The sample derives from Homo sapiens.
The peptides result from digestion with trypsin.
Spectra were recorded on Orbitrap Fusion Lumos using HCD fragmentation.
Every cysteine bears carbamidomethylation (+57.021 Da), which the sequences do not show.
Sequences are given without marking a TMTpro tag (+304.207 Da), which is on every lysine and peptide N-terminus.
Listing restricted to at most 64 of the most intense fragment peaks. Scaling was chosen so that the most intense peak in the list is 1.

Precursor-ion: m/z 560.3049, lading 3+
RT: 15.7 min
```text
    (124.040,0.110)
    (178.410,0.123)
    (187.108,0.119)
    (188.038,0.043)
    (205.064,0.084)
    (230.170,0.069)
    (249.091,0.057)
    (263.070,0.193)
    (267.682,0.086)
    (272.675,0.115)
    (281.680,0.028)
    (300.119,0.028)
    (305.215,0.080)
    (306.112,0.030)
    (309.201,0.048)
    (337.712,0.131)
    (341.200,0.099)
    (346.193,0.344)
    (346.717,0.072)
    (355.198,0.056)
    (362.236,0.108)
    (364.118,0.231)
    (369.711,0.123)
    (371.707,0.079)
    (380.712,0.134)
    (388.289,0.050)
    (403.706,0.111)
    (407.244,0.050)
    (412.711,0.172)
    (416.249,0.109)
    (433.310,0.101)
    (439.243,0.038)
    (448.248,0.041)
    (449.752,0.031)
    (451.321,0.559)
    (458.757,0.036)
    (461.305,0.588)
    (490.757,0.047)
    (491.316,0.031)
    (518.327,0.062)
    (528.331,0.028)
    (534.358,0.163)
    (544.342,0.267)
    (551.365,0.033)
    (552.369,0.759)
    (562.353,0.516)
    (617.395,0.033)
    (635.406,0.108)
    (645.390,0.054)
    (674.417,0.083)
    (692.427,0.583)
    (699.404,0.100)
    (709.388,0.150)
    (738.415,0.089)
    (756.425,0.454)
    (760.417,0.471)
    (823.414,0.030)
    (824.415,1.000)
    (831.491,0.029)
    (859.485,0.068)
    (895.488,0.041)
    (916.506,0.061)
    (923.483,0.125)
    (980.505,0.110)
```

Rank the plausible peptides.
GVTM[+15.9949]DVGM[+15.9949]TK
Reliability: confident, 99%

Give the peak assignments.
y1	451.321
y2	552.369
y3	699.404
y4	756.425
b1	362.236
b2	461.305
b3	562.353
b4	709.388
b5	824.415
b6	923.483
b7	980.505
y2-H2O++	267.682
y3-CH4SO	635.406
y3-H2O++	341.200
y4-CH4SO	692.427
y4-H2O	738.415
y4-H2O++	369.711
b3-H2O	544.342
b4-CH4SO	645.390
b5-CH4SO	760.417
b6-CH4SO	859.485
b7-CH4SO	916.506
a2	433.310
a3	534.358
a6	895.488
int(GM[+15.9949])	205.064
int(TM[+15.9949])	249.091
int(M[+15.9949]D)	263.070
int(GM[+15.9949]T)	306.112
int(TM[+15.9949]D)	364.118
cleaved tag	305.215

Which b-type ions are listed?
b1, b2, b3, b4, b5, b6 and b7.

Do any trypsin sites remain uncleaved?
None.

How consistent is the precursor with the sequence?
The calculated m/z comes out at 560.3048, for an error of +0.1 ppm.